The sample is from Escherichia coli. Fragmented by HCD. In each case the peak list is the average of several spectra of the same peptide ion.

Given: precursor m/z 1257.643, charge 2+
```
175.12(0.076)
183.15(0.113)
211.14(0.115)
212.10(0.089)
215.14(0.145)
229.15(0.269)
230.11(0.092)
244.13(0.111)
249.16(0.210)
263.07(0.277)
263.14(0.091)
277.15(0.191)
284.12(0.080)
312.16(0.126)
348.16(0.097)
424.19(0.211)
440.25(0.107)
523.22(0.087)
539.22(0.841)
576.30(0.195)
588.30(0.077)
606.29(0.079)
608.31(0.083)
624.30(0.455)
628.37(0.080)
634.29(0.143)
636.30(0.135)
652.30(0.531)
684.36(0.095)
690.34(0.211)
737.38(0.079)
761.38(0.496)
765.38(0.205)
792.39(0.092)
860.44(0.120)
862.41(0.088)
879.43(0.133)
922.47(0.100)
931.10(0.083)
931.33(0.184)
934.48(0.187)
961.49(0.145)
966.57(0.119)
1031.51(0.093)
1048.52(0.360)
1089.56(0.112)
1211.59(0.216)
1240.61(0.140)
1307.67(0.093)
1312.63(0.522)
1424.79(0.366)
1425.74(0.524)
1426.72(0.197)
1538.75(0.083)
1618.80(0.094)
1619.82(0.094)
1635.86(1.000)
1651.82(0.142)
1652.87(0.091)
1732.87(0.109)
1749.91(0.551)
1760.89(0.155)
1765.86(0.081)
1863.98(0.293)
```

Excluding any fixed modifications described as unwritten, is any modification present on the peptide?
Yes: oxidation on M3.

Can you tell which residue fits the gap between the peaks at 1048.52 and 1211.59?
Measured gap 163.07 versus residue mass 163.06: a match to tyrosine (Y).

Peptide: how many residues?
Residues: 22.

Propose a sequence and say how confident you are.
YIM(ox)DIINPIITYSTVANSINDK 0.99

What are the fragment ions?
576.30,y5
690.34,y6
761.38,y7
860.44,y8
961.49,y9
1048.52,y10
1211.59,y11
606.29,y11²⁺
1312.63,y12
1635.86,y15
1749.91,y16
277.15,b2
424.19,b3
539.22,b4
652.30,b5
765.38,b6
879.43,b7
1089.56,b9
244.13,y2-H2O
1031.51,y10-NH3
1732.87,y16-NH3
588.30,b5-CH4SO
634.29,b5-H2O
862.41,b7-NH3
249.16,a2
624.30,a5
737.38,a6
183.15,internal PI-CO
211.14,internal PI
212.10,internal NP
215.14,internal IT
263.07,internal M(ox)D

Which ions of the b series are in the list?
b2, b3, b4, b5, b6, b7 and b9.

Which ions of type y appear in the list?
y5, y6, y7, y8, y9, y10, y11, y12, y15 and y16.

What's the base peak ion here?
m/z 1635.86 is assigned as y15, that is, the last 15 residues (PIITYSTVANSINDK), charge 1+.

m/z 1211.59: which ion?
m/z 1211.59 is labelled y11, which refers to the last 11 residues (YSTVANSINDK), charge 1+.